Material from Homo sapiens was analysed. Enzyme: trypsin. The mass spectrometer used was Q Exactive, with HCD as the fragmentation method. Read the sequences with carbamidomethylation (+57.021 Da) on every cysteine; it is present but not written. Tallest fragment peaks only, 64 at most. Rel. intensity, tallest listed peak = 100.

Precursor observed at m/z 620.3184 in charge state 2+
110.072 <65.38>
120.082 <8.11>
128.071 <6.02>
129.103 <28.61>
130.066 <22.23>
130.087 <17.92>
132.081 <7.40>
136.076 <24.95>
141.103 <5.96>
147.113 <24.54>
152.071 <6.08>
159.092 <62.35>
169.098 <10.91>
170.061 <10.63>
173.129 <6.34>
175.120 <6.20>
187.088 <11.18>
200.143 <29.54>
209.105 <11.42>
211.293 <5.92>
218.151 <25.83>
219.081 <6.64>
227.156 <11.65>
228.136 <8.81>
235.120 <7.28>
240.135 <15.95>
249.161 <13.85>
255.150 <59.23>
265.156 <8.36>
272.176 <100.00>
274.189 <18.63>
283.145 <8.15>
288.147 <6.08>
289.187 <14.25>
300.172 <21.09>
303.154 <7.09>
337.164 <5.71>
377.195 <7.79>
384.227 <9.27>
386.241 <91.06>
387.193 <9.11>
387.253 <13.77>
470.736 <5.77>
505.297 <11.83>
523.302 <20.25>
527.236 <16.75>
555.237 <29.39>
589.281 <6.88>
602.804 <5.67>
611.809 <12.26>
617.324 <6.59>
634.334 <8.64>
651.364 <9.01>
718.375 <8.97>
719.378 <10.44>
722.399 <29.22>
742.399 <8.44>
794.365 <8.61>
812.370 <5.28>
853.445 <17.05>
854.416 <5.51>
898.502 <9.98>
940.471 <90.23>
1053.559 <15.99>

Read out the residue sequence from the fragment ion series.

The 2+ precursor at m/z 620.3184 corresponds to a neutral mass of 1238.622 Da.

With water plus a proton (19.018) as the starting point, the y ladder from the C-terminus reads:
y1 147.113: +128.095 = K
y2 218.151: +71.038 = A
y3 289.187: +71.036 = A
y4 386.241: +97.054 = P
y5 523.302: +137.061 = H
y6 651.364: +128.062 = Q
y7 722.399: +71.035 = A
y8 853.445: +131.046 = M
y9 940.471: +87.026 = S
y10 1053.559: +113.088 = L/I
Remainder from the last y ion to MH+: 186.07 = W

Beginning at a proton (1.007), read the b ions from the N-terminus:
b2 300.172: +299.165 = a gap, perhaps L/I + W
b ion 589.281: +289.109 = a gap that this step does not resolve

The peptide comes out as WLSMAQHPAAK, calculated mass 1238.623 Da. The steps do not tell L from I, so the letters chosen there are not shown by the ladders.

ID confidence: high
Fragment annotation:
Imm-H	110.072
y1-H2O	129.103
y1-NH3	130.087
PA-CO internal	141.103
y1	147.113
Imm-W	159.092
PA internal	169.098
y2	218.151
SM internal	219.081
HP internal	235.120
PAA internal	240.135
a2	272.176
y3	289.187
b2	300.172
AQH internal	337.164
HPAA internal	377.195
y4	386.241
y9++	470.736
y5	523.302
b5	589.281
precursor-NH3++	611.809
y6-NH3	634.334
y6	651.364
y7	722.399
y8	853.445
y9	940.471
y10	1053.559